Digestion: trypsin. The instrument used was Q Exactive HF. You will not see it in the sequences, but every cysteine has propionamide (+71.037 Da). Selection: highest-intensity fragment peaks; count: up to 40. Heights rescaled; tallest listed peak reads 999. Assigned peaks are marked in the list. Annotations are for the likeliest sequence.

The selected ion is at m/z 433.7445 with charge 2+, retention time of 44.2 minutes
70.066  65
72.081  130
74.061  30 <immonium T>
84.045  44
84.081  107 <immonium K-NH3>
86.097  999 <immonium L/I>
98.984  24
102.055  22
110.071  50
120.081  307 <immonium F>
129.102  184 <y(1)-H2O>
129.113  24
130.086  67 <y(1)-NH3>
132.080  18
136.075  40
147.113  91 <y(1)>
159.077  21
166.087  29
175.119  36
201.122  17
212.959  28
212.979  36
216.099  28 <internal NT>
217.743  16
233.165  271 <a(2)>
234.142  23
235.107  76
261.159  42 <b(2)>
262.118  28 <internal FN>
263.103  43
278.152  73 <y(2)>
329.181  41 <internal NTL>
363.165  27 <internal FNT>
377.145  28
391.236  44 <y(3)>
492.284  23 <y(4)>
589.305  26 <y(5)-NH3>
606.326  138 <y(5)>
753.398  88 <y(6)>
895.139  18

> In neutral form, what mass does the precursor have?
The m/z less the proton mass (1.00728), all multiplied by 2, is 865.474 Da.

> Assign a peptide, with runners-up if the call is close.
#1 LFNTLMK - 0.99

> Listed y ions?
y1, y2, y3, y4, y5 and y6.

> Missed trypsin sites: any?
No, none.

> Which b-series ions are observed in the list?
b2.